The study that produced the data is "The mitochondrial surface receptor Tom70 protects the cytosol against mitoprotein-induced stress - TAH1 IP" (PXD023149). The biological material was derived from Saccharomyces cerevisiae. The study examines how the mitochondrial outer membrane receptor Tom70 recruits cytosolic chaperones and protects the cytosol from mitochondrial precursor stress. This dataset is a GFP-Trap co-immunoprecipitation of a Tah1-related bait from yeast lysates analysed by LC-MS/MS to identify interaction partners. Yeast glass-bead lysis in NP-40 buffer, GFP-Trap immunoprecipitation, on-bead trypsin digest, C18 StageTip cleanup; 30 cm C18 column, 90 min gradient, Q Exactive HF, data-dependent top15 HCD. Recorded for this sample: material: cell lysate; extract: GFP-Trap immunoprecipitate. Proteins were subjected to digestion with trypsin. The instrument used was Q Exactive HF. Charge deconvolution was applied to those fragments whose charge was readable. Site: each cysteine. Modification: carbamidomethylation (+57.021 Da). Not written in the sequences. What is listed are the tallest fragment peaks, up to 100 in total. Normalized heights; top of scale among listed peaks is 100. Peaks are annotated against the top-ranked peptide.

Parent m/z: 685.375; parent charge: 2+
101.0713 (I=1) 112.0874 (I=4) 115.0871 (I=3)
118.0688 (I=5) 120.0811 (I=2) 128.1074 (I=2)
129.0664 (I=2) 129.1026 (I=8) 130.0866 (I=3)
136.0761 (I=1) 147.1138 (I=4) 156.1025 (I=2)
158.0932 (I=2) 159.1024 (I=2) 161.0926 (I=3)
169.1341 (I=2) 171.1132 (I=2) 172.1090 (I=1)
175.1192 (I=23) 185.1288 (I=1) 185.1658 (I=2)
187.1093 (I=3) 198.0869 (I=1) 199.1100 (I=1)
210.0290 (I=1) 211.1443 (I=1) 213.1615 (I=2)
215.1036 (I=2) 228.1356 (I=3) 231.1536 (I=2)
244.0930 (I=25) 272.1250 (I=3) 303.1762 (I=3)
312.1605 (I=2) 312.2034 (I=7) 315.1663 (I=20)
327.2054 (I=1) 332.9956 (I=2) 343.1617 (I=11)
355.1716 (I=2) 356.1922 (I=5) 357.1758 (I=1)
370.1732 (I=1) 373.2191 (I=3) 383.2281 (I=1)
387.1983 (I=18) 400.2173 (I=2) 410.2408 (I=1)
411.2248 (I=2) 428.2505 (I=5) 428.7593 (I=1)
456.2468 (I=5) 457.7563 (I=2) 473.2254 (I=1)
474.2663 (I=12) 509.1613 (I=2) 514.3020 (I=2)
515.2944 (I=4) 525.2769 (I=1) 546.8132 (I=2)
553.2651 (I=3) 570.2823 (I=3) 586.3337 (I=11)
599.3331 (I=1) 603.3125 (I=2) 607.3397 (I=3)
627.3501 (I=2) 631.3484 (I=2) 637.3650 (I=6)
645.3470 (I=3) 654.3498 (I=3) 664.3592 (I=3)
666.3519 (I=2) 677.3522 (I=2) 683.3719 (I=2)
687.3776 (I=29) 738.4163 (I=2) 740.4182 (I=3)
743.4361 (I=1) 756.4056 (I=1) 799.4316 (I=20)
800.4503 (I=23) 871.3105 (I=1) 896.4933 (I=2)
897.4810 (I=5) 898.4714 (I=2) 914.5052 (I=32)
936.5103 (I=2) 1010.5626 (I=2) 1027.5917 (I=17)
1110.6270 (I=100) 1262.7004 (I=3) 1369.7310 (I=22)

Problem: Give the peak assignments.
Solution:
175.12,y1 +R
387.20,y3 +PD
515.29,y4 +K
586.33,y5 +A
687.38,y6 +T
914.51,y8 +NL
457.76,y8 2+
1027.59,y9 +L
514.30,y9 2+
129.07,b2 +AG
244.09,b3 +D
343.16,b4 +V
456.25,b5 +L
570.28,b6 +N
683.37,b7 +L
158.09,y1-NH3
370.17,y3-NH3
896.49,y8-H2O
897.48,y8-NH3
1010.56,y9-NH3
553.27,b6-NH3
666.35,b7-NH3
101.07,a2
315.17,a4
428.25,a5
185.17,internal-VL-CO
187.11,internal-DV-CO
213.16,internal-VL
215.10,internal-DV
228.14,internal-LN
272.13,internal-GDV
327.21,internal-VLN
400.22,internal-NLTA
112.09,imm. R-NH3

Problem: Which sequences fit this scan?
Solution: AGDVLNLTAKPDR
Chance of being right: 0.99
Also possible: none in contention

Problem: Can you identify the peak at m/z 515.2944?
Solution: Assignment for m/z 515.2944: y4, i.e. the last 4 residues (KPDR), charge 1+.

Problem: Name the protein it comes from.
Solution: Bifunctional protein GAL10 (GAL10, P04397), residues 312 to 324.